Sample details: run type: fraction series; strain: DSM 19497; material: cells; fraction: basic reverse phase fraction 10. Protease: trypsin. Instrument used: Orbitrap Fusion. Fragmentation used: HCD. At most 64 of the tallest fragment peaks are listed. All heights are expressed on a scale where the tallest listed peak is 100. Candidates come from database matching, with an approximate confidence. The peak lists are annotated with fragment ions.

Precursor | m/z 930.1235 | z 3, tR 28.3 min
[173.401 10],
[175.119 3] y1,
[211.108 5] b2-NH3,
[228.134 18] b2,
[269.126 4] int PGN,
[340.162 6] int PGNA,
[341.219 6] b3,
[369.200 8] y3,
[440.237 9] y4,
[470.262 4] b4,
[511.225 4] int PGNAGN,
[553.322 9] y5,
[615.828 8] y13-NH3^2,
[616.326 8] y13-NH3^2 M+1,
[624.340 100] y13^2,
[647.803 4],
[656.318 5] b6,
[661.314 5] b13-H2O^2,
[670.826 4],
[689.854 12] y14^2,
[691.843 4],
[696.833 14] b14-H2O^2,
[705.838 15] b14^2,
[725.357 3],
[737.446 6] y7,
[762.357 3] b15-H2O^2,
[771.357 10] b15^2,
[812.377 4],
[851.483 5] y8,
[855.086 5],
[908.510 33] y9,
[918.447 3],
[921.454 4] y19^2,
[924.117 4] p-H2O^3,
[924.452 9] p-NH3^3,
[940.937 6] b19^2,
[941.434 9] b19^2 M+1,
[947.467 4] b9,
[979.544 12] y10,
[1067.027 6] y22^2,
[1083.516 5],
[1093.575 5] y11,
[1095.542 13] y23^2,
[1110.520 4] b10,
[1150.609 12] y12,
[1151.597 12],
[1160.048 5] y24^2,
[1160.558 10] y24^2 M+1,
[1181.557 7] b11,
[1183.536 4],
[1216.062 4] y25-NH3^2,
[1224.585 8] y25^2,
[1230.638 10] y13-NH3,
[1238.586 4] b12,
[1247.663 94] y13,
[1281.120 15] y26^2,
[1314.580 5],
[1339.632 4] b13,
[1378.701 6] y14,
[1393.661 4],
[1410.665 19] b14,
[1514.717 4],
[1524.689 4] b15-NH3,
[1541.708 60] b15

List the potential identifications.
VQLEEGPGHYAGTAMPGNAGNIALAGHR [99%]

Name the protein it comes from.
Sortase family protein (FEAC_29100, A0A0D8FPY8), residues 91 to 118.

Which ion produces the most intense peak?
m/z 624.340, ion y13^2, the last 13 residues (PGNAGNIALAGHR), charge 2+.

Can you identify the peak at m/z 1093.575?
m/z 1093.575 represents y11, namely the last 11 residues (NAGNIALAGHR), charge 1+.